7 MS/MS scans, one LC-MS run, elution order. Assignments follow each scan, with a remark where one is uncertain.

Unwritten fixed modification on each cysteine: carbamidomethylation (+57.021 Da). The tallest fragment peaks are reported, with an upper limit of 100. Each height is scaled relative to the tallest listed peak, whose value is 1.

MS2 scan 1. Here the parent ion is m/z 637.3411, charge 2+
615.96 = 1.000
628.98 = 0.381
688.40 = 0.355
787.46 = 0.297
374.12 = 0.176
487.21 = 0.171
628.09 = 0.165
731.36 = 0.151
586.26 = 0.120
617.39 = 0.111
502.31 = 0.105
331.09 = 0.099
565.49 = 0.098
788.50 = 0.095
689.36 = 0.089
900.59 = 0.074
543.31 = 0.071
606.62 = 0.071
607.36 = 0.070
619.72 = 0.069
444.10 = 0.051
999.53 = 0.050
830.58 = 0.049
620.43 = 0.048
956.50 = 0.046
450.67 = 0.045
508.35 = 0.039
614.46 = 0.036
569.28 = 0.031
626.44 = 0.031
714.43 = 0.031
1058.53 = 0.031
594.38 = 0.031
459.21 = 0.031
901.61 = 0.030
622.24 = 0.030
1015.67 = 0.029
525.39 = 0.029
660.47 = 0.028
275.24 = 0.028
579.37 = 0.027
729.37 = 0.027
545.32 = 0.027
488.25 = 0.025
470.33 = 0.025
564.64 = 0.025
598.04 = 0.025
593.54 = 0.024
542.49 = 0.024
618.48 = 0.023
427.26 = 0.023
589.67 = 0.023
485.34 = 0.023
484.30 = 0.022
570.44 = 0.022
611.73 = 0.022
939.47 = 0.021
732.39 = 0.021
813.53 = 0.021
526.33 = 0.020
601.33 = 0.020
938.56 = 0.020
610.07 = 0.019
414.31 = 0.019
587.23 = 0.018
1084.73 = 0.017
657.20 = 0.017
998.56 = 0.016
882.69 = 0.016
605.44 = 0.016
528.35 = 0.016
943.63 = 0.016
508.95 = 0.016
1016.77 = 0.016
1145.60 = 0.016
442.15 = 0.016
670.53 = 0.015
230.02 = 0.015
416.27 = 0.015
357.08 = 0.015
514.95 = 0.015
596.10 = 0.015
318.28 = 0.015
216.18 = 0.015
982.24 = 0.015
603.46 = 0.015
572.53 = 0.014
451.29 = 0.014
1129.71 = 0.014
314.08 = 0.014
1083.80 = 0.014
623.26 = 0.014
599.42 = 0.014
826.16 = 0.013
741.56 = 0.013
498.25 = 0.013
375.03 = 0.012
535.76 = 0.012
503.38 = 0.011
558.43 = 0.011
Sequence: [Carbamyl]-TNDLVADQVKK
Chance of being right: 90%
Explained peaks: 688.40 y6, 787.46 y7, 374.12 b3, 487.21 b4, 628.09 p-18^2+, 586.26 b5, 617.39 y5, 502.31 y4, 565.49 y10^2+, 788.50 y7 M+1, 689.36 y6 M+1, 900.59 y8, 999.53 b9, 508.35 y9^2+, 569.28 b5-17, 459.21 a4, 901.61 y8 M+1, 1015.67 y9, 275.24 y2, 488.25 b4 M+1, 470.33 b4-17, 618.48 y5 M+1, 485.34 y4-17, 484.30 y4-18, 587.23 b5 M+1, 1016.77 y9 M+1, 375.03 b3 M+1, 503.38 y4 M+1

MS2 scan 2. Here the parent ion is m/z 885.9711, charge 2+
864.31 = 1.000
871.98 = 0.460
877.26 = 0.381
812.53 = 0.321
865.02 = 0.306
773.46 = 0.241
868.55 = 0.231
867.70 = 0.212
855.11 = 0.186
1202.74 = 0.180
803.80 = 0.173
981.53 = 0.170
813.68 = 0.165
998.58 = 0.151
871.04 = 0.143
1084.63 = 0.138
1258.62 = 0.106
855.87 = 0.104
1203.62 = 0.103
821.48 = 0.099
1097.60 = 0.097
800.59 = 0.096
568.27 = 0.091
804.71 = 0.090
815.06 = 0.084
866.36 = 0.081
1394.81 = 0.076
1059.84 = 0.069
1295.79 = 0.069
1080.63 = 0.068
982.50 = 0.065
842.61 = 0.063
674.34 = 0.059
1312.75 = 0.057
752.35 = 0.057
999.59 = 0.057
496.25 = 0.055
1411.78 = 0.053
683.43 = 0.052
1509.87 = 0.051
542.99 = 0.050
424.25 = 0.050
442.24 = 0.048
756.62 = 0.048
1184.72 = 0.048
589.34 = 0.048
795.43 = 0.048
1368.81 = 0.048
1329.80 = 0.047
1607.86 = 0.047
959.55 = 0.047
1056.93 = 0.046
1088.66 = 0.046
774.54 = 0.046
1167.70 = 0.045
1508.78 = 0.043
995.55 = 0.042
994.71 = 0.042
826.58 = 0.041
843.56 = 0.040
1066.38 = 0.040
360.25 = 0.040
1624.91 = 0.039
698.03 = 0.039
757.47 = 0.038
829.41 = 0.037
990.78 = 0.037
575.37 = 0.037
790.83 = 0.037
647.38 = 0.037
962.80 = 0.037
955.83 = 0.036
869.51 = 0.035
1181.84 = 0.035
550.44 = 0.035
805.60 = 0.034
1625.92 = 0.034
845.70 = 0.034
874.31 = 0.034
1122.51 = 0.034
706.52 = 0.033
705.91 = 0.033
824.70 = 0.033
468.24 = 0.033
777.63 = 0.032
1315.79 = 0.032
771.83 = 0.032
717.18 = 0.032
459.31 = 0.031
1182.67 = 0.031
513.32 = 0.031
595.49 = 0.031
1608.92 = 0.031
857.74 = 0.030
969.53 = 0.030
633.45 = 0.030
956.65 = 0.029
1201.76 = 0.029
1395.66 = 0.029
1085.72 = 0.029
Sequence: [Carbamyl]-RIAEGLEADVSQVNVK
Chance of being right: 65%
Explained peaks: 877.26 p-18^2+, 812.53 b7, 773.46 y7, 981.53 b9-17, 813.68 b7 M+1, 998.58 b9, 1258.62 y12, 1097.60 b10, 866.36 b8-17, 1394.81 b13-17, 1295.79 b12-17, 1080.63 b10-17, 982.50 b9-17 M+1, 674.34 y6, 1312.75 b12, 999.59 b9 M+1, 496.25 b4-17, 1411.78 b13, 683.43 b6, 795.43 b7-17, 1607.86 b15-17, 959.55 y9, 1088.66 y10, 774.54 y7 M+1, 1167.70 b11-17, 1508.78 b14-17, 360.25 y3, 1624.91 b15, 1625.92 b15 M+1, 459.31 y4, 513.32 b4, 1608.92 b15-17 M+1, 1201.76 y11, 1395.66 b13-17 M+1

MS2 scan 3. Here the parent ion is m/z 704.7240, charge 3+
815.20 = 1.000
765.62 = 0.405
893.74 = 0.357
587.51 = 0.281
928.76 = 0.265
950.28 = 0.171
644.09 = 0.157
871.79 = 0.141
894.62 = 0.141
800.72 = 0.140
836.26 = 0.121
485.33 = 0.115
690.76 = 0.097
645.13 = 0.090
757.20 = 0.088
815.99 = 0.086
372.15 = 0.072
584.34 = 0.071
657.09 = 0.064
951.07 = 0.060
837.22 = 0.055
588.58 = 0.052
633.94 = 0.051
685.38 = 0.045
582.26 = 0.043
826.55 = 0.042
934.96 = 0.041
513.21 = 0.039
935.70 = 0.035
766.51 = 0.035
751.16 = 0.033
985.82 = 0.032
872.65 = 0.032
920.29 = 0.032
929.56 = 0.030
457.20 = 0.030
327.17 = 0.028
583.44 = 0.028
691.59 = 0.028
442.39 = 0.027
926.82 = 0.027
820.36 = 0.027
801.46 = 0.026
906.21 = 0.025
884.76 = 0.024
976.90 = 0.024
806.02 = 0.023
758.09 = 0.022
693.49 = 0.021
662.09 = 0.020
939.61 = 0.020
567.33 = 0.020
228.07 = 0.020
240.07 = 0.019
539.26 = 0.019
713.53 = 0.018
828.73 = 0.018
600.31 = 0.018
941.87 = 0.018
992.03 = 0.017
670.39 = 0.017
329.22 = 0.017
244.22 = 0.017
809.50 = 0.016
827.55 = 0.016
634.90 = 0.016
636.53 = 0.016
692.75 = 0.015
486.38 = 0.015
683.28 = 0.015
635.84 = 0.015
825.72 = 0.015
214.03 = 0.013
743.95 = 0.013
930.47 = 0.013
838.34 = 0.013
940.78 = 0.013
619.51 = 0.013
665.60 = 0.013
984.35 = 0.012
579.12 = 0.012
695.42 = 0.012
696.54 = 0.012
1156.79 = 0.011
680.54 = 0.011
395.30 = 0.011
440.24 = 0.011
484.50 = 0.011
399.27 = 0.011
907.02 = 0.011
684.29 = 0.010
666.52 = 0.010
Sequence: [Carbamyl]-GIIDASLLIPHRPNQAEPK
Chance of being right: 80%
Explained peaks: 893.74 y16^2+, 587.51 y10^2+ or b11^2+, 950.28 y17^2+, 644.09 y11^2+, 800.72 y14^2+, 836.26 y15^2+, 485.33 a5, 757.20 y13^2+, 582.26 b6-18, 826.55 b8, 934.96 b17^2+, 513.21 b5, 327.17 b3, 442.39 b4, 827.55 b8 M+1

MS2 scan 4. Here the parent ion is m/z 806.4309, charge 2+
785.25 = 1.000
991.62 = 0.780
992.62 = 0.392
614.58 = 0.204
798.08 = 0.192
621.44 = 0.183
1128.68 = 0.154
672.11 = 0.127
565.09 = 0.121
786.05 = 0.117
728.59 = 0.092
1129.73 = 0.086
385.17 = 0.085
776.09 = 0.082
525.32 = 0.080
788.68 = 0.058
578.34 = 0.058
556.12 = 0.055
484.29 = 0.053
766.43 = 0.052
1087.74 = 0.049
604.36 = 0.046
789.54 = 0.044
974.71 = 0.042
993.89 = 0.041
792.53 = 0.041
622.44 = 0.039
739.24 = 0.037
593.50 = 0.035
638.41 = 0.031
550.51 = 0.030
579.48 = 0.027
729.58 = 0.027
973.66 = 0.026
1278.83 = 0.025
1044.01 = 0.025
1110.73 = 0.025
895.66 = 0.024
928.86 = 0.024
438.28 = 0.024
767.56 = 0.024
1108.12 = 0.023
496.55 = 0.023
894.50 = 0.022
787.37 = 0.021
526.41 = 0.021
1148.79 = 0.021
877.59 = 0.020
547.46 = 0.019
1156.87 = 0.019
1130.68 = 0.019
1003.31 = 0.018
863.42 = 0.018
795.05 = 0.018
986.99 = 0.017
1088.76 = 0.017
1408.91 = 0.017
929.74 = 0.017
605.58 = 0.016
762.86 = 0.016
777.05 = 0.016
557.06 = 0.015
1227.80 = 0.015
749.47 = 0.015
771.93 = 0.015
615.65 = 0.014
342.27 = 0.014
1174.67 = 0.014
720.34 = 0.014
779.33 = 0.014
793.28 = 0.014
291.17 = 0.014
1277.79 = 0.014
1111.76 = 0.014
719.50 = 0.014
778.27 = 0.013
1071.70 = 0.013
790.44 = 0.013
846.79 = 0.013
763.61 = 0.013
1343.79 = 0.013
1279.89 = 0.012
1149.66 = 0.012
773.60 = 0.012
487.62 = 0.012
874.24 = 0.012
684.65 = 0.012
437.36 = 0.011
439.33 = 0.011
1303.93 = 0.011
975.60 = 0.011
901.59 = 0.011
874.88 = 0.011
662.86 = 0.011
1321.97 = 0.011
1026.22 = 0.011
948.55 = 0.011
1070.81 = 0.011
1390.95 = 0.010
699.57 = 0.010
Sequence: [Carbamyl]-LLDVHPQGAISFSGK
Chance of being right: 85%
Explained peaks: 991.62 y10, 992.62 y10 M+1, 614.58 y12^2+, 621.44 b5, 1128.68 y11, 672.11 y13^2+, 565.09 y11^2+, 728.59 y14^2+, 1129.73 y11 M+1, 385.17 b3, 525.32 y5, 484.29 b4, 766.43 y8, 1087.74 b10, 622.44 b5 M+1, 593.50 a5, 638.41 y6, 973.66 y10-18, 1110.73 y11-18, 438.28 y4, 767.56 y8 M+1, 496.55 y10^2+, 894.50 y9, 526.41 y5 M+1, 1088.76 b10 M+1, 1111.76 y11-18 M+1

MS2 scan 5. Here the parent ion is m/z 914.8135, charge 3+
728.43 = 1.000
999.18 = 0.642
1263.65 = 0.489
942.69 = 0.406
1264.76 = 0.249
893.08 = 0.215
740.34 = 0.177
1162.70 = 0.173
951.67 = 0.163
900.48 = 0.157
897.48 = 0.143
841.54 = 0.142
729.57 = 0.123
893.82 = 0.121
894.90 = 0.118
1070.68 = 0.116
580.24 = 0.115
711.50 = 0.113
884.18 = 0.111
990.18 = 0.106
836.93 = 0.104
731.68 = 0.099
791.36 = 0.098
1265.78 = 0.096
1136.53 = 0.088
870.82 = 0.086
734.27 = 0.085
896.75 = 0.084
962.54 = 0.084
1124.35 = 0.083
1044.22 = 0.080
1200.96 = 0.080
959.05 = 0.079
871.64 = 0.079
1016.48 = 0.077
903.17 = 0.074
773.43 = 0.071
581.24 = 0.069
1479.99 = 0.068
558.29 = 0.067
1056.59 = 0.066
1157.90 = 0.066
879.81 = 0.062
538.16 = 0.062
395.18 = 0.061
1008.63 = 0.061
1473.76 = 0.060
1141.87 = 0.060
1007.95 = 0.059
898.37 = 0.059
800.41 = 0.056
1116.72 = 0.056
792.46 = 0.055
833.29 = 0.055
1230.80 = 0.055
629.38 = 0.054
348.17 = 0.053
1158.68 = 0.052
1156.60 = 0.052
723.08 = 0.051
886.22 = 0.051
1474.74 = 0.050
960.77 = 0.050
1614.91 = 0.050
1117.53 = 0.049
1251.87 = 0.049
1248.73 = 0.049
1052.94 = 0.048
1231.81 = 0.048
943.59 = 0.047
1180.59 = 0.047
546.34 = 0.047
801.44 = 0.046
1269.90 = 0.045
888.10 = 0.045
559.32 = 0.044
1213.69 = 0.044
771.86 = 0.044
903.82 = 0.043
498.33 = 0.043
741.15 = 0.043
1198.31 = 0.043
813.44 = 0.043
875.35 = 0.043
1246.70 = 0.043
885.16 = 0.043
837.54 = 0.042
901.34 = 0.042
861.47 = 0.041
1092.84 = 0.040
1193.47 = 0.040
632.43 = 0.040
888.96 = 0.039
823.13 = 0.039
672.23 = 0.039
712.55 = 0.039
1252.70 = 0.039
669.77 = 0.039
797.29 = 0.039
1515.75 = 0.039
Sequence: [Carbamyl]-AINRMGFEEATPIQAQTIPLGLSNK
Chance of being right: 80%
Explained peaks: 728.43 y7, 999.18 b18-18^2+, 1263.65 b11, 942.69 y9, 1264.76 b11 M+1, 740.34 y14^2+, 1162.70 b10, 951.67 b17^2+, 841.54 y8, 729.57 y7 M+1, 1070.68 y10, 711.50 y7-17, 836.93 b15^2+, 731.68 y14-18^2+, 791.36 y15^2+, 962.54 b8, 1200.96 y22^2+, 1479.99 y14, 1056.59 b19^2+, 1473.76 b13, 629.38 b5, 348.17 y3, 1474.74 b13 M+1, 943.59 y9 M+1, 546.34 b9^2+, 1269.90 y12, 498.33 b4, 1198.31 b22^2+, 712.55 y7-17 M+1

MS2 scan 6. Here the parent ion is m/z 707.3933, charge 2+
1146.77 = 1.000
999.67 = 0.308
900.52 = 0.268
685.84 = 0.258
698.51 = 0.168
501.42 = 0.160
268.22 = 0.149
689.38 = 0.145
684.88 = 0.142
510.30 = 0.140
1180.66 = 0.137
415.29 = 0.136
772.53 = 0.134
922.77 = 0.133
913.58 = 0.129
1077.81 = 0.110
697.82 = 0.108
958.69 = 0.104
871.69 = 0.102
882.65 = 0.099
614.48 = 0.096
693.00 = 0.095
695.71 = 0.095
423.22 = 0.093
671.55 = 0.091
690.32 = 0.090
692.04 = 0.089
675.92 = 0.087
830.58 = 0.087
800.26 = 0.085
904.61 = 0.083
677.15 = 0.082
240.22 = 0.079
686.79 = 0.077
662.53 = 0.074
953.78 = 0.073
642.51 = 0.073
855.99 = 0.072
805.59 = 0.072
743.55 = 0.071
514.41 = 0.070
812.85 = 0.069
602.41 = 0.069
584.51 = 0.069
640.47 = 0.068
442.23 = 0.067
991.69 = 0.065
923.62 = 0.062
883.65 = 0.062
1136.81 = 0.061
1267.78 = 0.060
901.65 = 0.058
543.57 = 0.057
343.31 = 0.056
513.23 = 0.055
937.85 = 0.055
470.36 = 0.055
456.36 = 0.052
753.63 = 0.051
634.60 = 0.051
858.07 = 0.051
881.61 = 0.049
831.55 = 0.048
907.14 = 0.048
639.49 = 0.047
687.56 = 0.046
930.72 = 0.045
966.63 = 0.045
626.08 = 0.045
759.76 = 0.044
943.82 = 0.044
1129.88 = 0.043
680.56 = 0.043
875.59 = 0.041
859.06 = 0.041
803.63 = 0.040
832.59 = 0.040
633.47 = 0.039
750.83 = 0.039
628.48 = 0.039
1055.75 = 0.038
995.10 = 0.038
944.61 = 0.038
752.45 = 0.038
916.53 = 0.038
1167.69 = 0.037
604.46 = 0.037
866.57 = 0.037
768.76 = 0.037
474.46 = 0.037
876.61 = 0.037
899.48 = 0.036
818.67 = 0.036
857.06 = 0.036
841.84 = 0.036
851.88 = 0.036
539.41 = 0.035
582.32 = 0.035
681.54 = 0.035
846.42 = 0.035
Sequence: [Carbamyl]-IWISGAELPAVSK
Chance of being right: 40%
Explained peaks: 698.51 p-18^2+, 501.42 y5, 1180.66 b11, 772.53 a7, 913.58 b8, 958.69 y10, 871.69 y9, 614.48 y6, 671.55 b6, 800.26 b7, 743.55 y7, 1267.78 b12, 343.31 b2, 456.36 b3, 582.32 b5-18

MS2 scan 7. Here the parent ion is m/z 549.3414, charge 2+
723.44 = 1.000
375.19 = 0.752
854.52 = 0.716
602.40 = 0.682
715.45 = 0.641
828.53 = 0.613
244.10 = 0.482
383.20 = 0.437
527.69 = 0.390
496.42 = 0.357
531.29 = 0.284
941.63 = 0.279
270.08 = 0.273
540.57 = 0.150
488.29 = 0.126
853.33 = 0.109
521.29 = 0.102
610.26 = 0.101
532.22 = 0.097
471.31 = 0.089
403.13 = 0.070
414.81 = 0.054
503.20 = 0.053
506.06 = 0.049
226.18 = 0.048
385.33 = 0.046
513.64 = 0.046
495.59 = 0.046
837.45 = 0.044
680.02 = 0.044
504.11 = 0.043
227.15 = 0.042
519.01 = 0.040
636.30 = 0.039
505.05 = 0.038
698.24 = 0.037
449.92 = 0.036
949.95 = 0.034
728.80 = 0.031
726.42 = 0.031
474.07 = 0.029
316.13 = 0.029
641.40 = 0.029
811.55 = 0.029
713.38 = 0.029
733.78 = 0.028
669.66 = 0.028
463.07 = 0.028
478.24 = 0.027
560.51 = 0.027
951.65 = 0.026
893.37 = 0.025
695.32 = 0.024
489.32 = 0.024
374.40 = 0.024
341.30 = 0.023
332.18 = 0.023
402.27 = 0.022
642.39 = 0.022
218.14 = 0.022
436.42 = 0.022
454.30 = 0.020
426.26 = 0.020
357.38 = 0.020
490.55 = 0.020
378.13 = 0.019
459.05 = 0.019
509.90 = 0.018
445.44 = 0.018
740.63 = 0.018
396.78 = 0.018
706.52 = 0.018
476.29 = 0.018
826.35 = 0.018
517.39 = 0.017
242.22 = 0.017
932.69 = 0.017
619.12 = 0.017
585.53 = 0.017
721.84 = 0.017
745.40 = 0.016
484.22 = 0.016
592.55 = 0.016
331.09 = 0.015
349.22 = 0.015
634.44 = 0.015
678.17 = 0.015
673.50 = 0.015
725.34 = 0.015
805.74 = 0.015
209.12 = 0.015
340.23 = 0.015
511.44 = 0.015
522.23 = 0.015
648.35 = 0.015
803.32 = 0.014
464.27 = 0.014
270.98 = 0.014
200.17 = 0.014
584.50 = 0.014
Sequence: [Carbamyl]-IIILNLMPK
Chance of being right: 90%
Explained peaks: 723.44 b6, 375.19 y3, 854.52 b7, 602.40 y5, 715.45 y6, 828.53 y7, 244.10 y2, 383.20 b3, 496.42 b4, 941.63 y8, 270.08 b2, 540.57 p-18^2+, 488.29 y4, 610.26 b5, 471.31 y8^2+ or y4-17, 226.18 y2-18, 837.45 b7-17, 811.55 y7-17, 478.24 b4-18, 951.65 b8, 489.32 y4 M+1

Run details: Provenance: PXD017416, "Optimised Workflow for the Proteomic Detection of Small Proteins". Organism(s): Bacillus subtilis subsp. subtilis str. 168. It compares small protein enrichment on small-pore solid phase material, alternative proteases to trypsin (Lys-C, Arg-C, chymotrypsin) and a proteogenomic search database, and applies the protocol to cells grown under 14 conditions. Protein cleavage by trypsin. The method of fragmentation was CID. Fragment masses are of low resolution, good to about 0.5 m/z.